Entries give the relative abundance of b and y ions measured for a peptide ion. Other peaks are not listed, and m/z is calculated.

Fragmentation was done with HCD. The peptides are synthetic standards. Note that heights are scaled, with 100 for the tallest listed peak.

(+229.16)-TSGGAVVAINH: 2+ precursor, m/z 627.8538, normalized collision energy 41
mz:156.077 ab:72.0 y1;
mz:270.120 ab:25.0 y2;
mz:331.218 ab:10.0 b1;
mz:383.204 ab:2.0 y3;
mz:418.250 ab:5.0 b2;
mz:454.241 ab:2.0 y4;
mz:475.271 ab:4.0 b3;
mz:532.293 ab:16.0 b4;
mz:603.330 ab:83.0 b5;
mz:702.398 ab:100.0 b6;
mz:801.467 ab:50.0 b7;
mz:872.504 ab:37.0 b8;
mz:985.588 ab:3.0 b9;
mz:1099.631 ab:2.0 b10

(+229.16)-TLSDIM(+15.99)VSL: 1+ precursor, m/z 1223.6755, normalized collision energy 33
mz:331.218 ab:15.0 b1;
mz:444.302 ab:18.0 b2;
mz:531.334 ab:11.0 b3;
mz:646.361 ab:100.0 b4;
mz:759.445 ab:45.0 b5;
mz:906.480 ab:24.0 b6;
mz:1005.549 ab:10.0 b7;
mz:1092.581 ab:4.0 b8

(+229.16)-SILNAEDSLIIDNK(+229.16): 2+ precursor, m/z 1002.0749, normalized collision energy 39
mz:317.202 ab:61.0 b1;
mz:376.276 ab:26.0 y1;
mz:430.286 ab:63.0 b2;
mz:490.319 ab:100.0 y2;
mz:543.370 ab:38.0 b3;
mz:605.346 ab:31.0 y3;
mz:657.413 ab:35.0 b4;
mz:718.430 ab:32.0 y4;
mz:728.450 ab:21.0 b5;
mz:831.514 ab:17.0 y5;
mz:857.493 ab:14.0 b6;
mz:944.598 ab:5.0 y6;
mz:972.520 ab:35.0 b7;
mz:1031.630 ab:19.0 y7;
mz:1059.552 ab:21.0 b8;
mz:1146.657 ab:7.0 y8;
mz:1172.636 ab:19.0 b9;
mz:1275.699 ab:6.0 y9;
mz:1285.720 ab:14.0 b10;
mz:1346.736 ab:4.0 y10;
mz:1398.804 ab:4.0 b11;
mz:1460.779 ab:5.0 y11;
mz:1513.831 ab:8.0 b12;
mz:1573.864 ab:4.0 y12

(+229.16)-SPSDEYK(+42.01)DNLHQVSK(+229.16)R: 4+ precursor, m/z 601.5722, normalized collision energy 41
mz:175.119 ab:19.0 y1;
mz:310.208 ab:1.0 y3^2+;
mz:317.202 ab:62.0 b1;
mz:328.536 ab:2.0 y6^3+;
mz:359.742 ab:5.0 y4^2+;
mz:414.255 ab:2.0 b2;
mz:423.772 ab:11.0 y5^2+;
mz:492.301 ab:27.0 y6^2+;
mz:501.287 ab:13.0 b3;
mz:532.377 ab:1.0 y2;
mz:548.843 ab:13.0 y7^2+;
mz:605.865 ab:20.0 y8^2+;
mz:616.314 ab:100.0 b4;
mz:619.409 ab:5.0 y3;
mz:663.378 ab:19.0 y9^2+;
mz:718.477 ab:6.0 y4;
mz:745.357 ab:34.0 b5;
mz:748.431 ab:5.0 y10^2+;
mz:846.536 ab:8.0 y5;
mz:908.420 ab:4.0 b6;
mz:983.595 ab:5.0 y6

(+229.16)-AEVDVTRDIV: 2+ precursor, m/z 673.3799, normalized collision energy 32
mz:301.207 ab:36.4 b1;
mz:430.250 ab:27.3 b2;
mz:500.785 ab:36.4 b7^2+;
mz:558.298 ab:90.9 b8^2+;
mz:603.346 ab:9.1 y5;
mz:614.840 ab:27.3 b9^2+;
mz:644.345 ab:100.0 b4;
mz:702.414 ab:81.8 y6;
mz:743.414 ab:36.4 b5;
mz:844.461 ab:9.1 b6;
mz:916.510 ab:18.2 y8;
mz:1045.552 ab:9.1 y9

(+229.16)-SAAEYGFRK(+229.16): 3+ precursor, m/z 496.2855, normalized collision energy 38
mz:266.692 ab:2.0 y2^2+;
mz:317.202 ab:10.0 b1;
mz:340.226 ab:3.0 y3^2+;
mz:368.737 ab:4.0 y4^2+;
mz:376.276 ab:48.0 y1;
mz:388.239 ab:17.0 b2;
mz:450.269 ab:95.0 y5^2+;
mz:459.276 ab:47.0 b3;
mz:514.790 ab:2.0 y6^2+;
mz:550.309 ab:7.0 y7^2+;
mz:556.290 ab:9.0 b8^2+;
mz:585.827 ab:16.0 y8^2+;
mz:588.319 ab:100.0 b4;
mz:736.467 ab:3.0 y4;
mz:751.382 ab:8.0 b5;
mz:808.404 ab:18.0 b6;
mz:899.530 ab:3.0 y5;
mz:955.472 ab:4.0 b7;
mz:1028.573 ab:2.0 y6